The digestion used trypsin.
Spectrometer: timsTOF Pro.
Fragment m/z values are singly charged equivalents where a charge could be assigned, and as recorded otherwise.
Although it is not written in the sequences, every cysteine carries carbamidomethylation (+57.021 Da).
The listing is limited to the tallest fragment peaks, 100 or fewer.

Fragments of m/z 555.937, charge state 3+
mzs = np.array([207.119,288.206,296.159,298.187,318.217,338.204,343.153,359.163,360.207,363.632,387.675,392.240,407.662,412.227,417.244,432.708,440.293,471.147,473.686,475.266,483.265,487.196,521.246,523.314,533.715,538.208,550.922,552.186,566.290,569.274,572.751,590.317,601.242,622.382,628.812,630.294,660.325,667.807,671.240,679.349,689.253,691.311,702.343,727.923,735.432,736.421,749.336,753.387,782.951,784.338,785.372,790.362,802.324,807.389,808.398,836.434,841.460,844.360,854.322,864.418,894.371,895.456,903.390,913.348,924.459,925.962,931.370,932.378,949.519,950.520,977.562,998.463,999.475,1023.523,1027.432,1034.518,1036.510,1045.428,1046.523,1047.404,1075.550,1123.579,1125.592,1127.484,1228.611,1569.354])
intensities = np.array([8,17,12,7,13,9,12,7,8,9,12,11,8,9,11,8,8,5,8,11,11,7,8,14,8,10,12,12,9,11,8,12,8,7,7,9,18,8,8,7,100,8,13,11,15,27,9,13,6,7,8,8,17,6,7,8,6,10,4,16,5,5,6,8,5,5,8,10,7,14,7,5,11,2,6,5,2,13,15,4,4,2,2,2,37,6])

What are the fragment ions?
y2 at 288.21; y6 at 735.43; y8 at 977.56; y10^2 at 590.32; b4 at 487.20; b6 at 689.25; b7 at 802.32; b8 at 931.37; b9 at 1045.43; b10^2 at 572.75; y9-NH3 at 1075.55; b6-H2O at 671.24; b7-H2O at 784.34; b9-H2O at 1027.43; b10-NH3 at 1127.48; a8 at 903.39

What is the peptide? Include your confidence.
{"HDFSSDLENVPHLR": "99%"}

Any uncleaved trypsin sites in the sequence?
Zero missed sites.

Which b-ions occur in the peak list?
b4, b6, b7, b8, b9 and b10.

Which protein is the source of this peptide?
Prolargin (PRELP, P51888), residues 340 to 353.

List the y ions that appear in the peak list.
y2, y6, y8 and y10.